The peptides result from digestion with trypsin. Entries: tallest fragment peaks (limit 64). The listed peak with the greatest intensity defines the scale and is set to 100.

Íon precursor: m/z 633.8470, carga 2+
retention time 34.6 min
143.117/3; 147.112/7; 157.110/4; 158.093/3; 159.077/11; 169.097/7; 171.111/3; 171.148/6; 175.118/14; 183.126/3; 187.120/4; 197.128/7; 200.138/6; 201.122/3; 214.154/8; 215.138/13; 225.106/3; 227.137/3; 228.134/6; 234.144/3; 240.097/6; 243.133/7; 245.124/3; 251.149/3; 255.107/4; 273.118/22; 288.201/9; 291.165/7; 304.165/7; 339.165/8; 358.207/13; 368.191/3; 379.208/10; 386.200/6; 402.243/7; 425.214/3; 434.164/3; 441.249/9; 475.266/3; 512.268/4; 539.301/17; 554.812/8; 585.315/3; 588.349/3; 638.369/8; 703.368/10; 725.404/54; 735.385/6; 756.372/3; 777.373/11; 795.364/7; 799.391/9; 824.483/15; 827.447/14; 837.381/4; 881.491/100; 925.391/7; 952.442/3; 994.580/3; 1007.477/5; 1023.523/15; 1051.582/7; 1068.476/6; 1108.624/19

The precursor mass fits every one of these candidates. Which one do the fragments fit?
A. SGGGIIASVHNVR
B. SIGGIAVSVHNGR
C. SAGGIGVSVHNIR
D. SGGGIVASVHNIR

C; SAGGIGVSVHNIR.

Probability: 0.99
Ions assigned: 143.12 (internal GI-CO); 157.11 (y1-H2O); 158.09 (y1-NH3); 159.08 (b2); 171.11 (internal GI); 175.12 (y1); 200.14 (internal NI-CO); 228.13 (internal NI); 245.12 (a4); 255.11 (b4-H2O); 273.12 (b4); 288.20 (y2); 358.21 (a5); 368.19 (b5-H2O); 386.20 (b5); 402.24 (y3); 425.21 (b6-H2O); 441.25 (y8++); 539.30 (y4); 554.81 (y11++); 638.37 (y5); 725.40 (y6); 881.49 (y8); 994.58 (y9); 1051.58 (y10); 1108.62 (y11)